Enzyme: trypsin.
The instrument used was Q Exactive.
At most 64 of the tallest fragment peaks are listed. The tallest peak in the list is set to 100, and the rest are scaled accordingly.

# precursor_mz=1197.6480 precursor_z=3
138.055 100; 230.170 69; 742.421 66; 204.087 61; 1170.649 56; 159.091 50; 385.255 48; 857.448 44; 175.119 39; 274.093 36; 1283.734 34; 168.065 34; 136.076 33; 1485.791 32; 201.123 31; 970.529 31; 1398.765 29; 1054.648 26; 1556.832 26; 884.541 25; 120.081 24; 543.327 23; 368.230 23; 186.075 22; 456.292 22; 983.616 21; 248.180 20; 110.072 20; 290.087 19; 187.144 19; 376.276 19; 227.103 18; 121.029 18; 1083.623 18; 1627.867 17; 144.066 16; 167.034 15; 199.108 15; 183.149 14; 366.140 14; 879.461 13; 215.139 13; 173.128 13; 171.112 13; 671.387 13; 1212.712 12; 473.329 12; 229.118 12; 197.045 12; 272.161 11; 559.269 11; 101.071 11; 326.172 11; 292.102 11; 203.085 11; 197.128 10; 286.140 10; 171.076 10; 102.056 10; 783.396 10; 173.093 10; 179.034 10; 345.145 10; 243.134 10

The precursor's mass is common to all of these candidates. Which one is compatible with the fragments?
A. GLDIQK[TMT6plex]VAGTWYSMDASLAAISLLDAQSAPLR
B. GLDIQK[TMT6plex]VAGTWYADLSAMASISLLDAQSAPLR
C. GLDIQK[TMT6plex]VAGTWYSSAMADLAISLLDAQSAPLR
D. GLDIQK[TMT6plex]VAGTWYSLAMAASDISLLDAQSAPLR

Choice D (GLDIQK[TMT6plex]VAGTWYSLAMAASDISLLDAQSAPLR). b and y ions with a match: 18 for A, 18 for B, 18 for C and 21 for D.

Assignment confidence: confident, 99%
Peak annotations: 175.119 (y1), 385.255 (y3), 456.292 (y4), 543.327 (y5), 671.387 (y6), 742.421 (y7), 857.448 (y8), 970.529 (y9), 1083.623 (y10), 1170.649 (y11), 1283.734 (y12), 1398.765 (y13), 1485.791 (y14), 1556.832 (y15), 1627.867 (y16), 171.112 (b2), 286.140 (b3), 884.541 (b6), 983.616 (b7), 1054.648 (b8), 1212.712 (b10), 368.230 (y3-NH3), 173.128 (int SL-CO), 201.123 (int SL), 203.085 (int AM), 229.118 (int LD), 272.161 (int SLA), 101.071 (Imm-Q), 136.076 (Imm-Y), 159.091 (Imm-W), 230.170 (whole tag)